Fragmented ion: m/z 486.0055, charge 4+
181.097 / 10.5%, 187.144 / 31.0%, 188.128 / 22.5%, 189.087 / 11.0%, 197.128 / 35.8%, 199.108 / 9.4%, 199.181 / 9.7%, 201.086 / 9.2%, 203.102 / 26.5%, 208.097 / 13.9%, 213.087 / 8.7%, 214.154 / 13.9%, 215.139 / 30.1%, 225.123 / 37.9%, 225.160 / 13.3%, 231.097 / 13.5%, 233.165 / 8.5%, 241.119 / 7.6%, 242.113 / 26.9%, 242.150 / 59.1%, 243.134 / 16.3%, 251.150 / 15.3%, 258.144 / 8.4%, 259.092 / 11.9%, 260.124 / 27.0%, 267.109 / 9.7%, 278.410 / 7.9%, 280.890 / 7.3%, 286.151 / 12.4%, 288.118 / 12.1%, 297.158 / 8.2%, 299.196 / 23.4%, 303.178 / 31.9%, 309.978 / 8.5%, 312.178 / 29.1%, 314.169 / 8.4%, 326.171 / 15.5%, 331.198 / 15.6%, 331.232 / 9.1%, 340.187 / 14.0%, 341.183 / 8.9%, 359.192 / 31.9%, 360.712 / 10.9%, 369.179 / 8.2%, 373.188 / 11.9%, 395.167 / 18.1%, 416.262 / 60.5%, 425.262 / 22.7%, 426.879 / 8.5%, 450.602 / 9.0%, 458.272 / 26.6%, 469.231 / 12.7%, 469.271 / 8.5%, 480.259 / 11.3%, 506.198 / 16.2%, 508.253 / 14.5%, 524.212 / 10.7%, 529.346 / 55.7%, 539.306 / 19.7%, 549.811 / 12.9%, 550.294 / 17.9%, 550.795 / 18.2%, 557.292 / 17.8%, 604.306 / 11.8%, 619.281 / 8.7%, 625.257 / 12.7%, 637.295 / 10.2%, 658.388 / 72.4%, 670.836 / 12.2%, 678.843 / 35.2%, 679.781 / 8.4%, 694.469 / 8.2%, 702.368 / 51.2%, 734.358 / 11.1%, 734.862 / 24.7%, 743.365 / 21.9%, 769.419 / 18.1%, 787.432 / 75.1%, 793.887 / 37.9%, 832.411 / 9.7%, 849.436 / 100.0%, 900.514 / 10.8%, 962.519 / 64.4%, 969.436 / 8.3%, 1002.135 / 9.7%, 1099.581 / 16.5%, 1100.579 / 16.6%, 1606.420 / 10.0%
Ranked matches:
1. LQLTEGAEHLFYNLHR (very strong)
Modified residues: none
Calculated mass: 1939.9904 Da
Bond coverage: 11 of 15
From protein: Phosphoserine phosphatase (serB, Q8KFZ7)
Location: 262-277
Species: Chlorobaculum tepidum
Neutral mass: 1939.993 Da
Annotated peaks: 214.15 a2, 225.12 b2-NH3, 242.15 b2, 288.12 internal-TEG, 312.18 y2, 395.17 internal-GAEH, 425.26 y3, 539.31 y4, 550.29 y8++, 550.80 y8++ 13C, 678.84 y11++, 702.37 y5, 734.36 y12-H2O++, 743.37 y12++, 793.89 y13++, 832.41 y6-NH3, 849.44 y6, 962.52 y7, 1099.58 y8, 1100.58 y8 13C

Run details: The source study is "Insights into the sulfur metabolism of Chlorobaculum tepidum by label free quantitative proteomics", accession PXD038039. Source organism: Chlorobaculum tepidum TLS. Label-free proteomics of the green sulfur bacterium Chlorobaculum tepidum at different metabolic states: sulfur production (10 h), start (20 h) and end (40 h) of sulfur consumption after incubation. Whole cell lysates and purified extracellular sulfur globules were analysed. The sample: material: whole cell lysate; time: 40 hours post incubation. The proteins were cleaved with trypsin. MS/MS fragmentation: HCD.